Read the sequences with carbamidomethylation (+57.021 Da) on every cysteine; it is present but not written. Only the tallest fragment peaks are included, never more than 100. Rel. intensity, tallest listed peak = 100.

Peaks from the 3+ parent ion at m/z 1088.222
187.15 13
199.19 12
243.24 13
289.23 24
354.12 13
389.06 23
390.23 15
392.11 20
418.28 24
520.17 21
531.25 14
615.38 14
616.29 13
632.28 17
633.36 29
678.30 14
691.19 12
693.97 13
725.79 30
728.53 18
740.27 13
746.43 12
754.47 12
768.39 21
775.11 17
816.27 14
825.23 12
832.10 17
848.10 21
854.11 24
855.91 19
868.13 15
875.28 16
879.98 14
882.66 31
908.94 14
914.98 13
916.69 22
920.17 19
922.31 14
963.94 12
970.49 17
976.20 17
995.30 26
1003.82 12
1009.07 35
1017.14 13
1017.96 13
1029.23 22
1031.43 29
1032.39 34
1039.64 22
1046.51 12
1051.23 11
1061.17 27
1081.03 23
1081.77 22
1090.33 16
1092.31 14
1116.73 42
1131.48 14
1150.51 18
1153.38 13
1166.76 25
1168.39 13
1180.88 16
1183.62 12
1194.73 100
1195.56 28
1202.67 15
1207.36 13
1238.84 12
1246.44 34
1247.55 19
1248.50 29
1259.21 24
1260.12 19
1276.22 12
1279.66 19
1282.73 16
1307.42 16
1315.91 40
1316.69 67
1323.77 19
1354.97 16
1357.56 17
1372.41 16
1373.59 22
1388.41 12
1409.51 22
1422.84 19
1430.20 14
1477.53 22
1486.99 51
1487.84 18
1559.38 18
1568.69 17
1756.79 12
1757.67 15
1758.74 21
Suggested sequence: KYIDLLEGVAVNALGHCYPSVMEATIEAAK 99%
Intensity explained: 33%; Backbone bonds with an ion: 16 of 29; From protein: Acetylornithine aminotransferase (argD, D6GTY0); Organism: Filifactor alocis; Order not shown by the fragments: K1-I3, G8-V9, V11-A13, H16-Y18, P19-V21, M22-A24, A28-K30
Annotated peaks:
289.23 y3+
418.28 y4+
520.17 b4+
531.25 y5+
615.38 b5-H2O+ or y6-NH3+
632.28 y6+
633.36 b5+
693.97 b13++
746.43 b6+
854.11 y15++
882.66 y16++
1009.07 b18++
1031.43 y19++ or b9+
1081.03 y20++
1092.31 b20-H2O++
1116.73 y21++
1150.51 b21++
1183.62 b11-H2O+
1194.73 y23++
1207.36 b22-H2O++
1246.44 y12+
1247.55 y12+ M+1
1259.21 y24++
1315.91 y25++ or b12+
1372.41 y26++
1430.20 y27++

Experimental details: The biological material was derived from Filifactor alocis. Sample conditions: material: cells; medium: fastidious anaerobe agar; time: 3 days; extract: tryptic digest (PreOmics iST). The protease used was trypsin. Note that the data were acquired on Orbitrap Fusion with HCD fragmentation. MS2 resolution: low (0.5 m/z tolerance).